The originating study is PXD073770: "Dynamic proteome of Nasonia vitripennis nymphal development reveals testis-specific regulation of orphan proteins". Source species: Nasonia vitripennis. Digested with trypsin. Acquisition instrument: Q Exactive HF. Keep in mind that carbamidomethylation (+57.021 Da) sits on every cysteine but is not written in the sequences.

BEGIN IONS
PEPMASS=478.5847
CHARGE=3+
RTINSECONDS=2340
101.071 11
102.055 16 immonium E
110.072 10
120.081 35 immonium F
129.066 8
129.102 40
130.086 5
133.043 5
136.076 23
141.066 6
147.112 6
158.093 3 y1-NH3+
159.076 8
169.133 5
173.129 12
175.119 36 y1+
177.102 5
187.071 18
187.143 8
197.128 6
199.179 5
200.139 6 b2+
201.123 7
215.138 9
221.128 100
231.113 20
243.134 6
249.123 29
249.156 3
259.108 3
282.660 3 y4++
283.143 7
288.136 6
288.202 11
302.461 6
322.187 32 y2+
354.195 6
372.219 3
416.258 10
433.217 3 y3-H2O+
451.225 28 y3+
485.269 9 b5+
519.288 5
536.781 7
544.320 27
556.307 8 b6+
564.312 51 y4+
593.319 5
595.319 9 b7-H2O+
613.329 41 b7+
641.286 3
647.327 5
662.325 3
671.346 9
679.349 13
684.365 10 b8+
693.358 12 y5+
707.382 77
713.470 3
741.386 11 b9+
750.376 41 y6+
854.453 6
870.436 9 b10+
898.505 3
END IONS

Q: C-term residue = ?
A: Arginine [R].

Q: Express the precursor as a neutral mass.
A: Mass (neutral) 1432.732 Da, computed as (m/z − 1.00728) × 3.

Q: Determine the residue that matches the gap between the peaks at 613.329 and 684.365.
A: Observed difference: 71.036. Matching residue: alanine (A). Residue mass: 71.037.

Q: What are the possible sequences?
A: KAEVGAGAGELEFR 0.99

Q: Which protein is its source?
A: Plectin/eS10 N-terminal domain-containing protein (100117021, A0A7M7LIT0), residues 134 to 147.

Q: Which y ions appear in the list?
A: y1, y2, y3, y4, y5 and y6.

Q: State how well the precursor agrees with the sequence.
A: The theoretical m/z is 478.5843, which gives an error of +0.9 ppm.

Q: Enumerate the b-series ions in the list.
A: b2, b5, b6, b7, b8, b9 and b10.